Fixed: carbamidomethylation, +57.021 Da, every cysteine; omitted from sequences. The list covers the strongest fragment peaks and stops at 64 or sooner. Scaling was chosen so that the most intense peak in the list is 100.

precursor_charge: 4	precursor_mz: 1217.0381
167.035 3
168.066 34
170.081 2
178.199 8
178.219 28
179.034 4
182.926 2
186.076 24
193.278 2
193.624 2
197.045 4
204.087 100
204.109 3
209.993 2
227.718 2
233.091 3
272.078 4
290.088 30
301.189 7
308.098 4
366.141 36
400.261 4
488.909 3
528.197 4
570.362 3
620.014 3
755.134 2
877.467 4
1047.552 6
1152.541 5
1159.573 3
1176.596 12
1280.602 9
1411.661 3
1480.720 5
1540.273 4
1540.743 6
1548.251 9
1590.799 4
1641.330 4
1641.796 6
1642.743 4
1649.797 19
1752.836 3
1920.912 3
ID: LSVDKNQYVEPEN[+1767.6191]VTVQCDSGYGIVGPK at M+2 90%
Formula: C201H320N40O96S
Calculated mass: 4862.1108 Da
Share of listed intensity explained: 72%
Bond coverage: 8 of 27
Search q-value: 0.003
Residues whose order the peaks leave open: L1-V9, P11-V14, T15-V16, C18-Y22, G23-I24, G26-K28
Labelled peaks:
168.066 HexNAc-2H2O
186.076 HexNAc-H2O
204.087 HexNAc
290.088 NeuGc-H2O
301.189 y3
308.098 NeuGc
366.141 HexHexNAc
400.261 y4
528.197 Hex2HexNAc
570.362 y6
1047.552 b9
1152.541 y11
1159.573 b10-NH3
1176.596 b10
1280.602 y12
1480.720 y14
1548.251 Y0 2+
1649.797 Y1 2+

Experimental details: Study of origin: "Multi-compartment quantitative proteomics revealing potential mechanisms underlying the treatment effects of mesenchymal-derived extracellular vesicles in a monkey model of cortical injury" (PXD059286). Sample species: Macaca mulatta. Recorded for this sample: material: depleted plasma; health: cortical injury of primary motor cortex; time: 14 days after injury (before second infusion). enzyme=trypsin. Data were collected with HCD fragmentation on Orbitrap Fusion Lumos.